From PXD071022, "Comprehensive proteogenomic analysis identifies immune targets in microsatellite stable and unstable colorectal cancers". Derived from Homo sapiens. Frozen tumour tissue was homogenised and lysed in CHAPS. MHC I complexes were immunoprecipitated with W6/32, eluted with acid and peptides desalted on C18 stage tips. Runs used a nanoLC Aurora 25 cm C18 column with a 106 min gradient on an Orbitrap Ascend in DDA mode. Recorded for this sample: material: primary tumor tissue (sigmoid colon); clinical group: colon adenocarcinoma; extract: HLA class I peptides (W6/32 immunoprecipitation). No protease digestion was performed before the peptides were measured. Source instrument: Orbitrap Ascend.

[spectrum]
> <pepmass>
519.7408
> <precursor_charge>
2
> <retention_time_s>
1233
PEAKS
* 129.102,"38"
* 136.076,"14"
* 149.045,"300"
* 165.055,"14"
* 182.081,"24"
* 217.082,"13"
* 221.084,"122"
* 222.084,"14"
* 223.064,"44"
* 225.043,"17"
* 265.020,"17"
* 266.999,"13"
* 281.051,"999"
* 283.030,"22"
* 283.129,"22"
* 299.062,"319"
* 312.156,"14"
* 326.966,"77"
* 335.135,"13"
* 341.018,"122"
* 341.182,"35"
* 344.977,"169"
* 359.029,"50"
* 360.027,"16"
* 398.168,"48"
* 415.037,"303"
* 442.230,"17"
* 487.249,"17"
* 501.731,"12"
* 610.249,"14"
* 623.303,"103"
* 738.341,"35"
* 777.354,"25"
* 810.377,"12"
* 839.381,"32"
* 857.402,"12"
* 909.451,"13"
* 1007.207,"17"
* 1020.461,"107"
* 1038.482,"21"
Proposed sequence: QATDPDKTY [probable]
PTMs: none
Chemical formula: C44H67N11O18
Share of listed intensity explained: 9%
Protein: E3 ubiquitin-protein ligase RNF213 (RNF213, Q63HN8)
Location: 2385-2393
Taxon: Homo sapiens
Fragment ions: 136.076 -> Y immonium; 182.081 -> y1+; 283.129 -> y2+; 312.156 -> y5++; 398.168 -> b4-H2O+; 610.249 -> b6-H2O+; 623.303 -> y5+; 839.381 -> y7+; 857.402 -> b8+; 1038.482 -> precursor+